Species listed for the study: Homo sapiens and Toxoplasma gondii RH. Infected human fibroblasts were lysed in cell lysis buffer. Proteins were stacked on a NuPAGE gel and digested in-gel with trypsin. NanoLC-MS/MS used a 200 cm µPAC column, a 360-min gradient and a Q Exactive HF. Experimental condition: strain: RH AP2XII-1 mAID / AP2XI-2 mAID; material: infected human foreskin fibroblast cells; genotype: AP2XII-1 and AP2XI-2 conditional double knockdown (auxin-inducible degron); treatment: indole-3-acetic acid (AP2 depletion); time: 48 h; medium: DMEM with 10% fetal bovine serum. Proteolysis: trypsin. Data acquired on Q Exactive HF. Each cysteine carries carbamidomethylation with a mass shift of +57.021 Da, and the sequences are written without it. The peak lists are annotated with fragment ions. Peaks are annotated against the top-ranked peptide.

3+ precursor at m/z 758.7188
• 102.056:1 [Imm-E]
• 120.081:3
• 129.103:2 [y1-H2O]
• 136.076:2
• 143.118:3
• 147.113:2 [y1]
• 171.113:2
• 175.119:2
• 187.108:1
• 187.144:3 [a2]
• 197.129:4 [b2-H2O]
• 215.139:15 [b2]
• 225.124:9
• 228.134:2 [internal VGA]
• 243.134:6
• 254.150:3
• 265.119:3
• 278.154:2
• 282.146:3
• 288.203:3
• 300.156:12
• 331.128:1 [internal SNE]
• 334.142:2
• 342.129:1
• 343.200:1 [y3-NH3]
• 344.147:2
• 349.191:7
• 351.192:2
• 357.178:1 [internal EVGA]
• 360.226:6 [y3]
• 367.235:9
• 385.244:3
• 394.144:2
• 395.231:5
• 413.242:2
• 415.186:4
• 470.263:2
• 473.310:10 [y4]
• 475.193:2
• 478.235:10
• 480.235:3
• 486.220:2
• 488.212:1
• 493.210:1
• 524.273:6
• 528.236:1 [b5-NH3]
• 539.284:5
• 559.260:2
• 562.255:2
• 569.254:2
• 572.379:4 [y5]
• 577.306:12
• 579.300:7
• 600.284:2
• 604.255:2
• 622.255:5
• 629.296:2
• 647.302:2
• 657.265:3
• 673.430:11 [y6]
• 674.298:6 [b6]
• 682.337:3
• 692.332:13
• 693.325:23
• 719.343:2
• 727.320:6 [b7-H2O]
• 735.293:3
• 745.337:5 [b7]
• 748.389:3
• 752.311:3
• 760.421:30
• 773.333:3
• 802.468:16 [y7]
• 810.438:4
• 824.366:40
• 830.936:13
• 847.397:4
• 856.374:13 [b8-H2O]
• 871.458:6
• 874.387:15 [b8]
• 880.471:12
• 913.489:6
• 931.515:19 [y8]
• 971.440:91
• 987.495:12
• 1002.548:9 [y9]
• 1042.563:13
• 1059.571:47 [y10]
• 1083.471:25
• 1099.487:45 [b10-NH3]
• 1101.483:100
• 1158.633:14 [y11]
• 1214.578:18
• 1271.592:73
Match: TLSNEEAELEVGAEETVLNVK
How sure: near certain
PTMs: none | Formula: C96H160N24O39 | Monoisotopic mass: 2273.1275 Da | Protein match: UV excision repair protein RAD23 (BN1205_050540, A0A0F7UT30) | Residues: 7-27 | Taxon: Toxoplasma gondii | Neutral mass: 2273.135 Da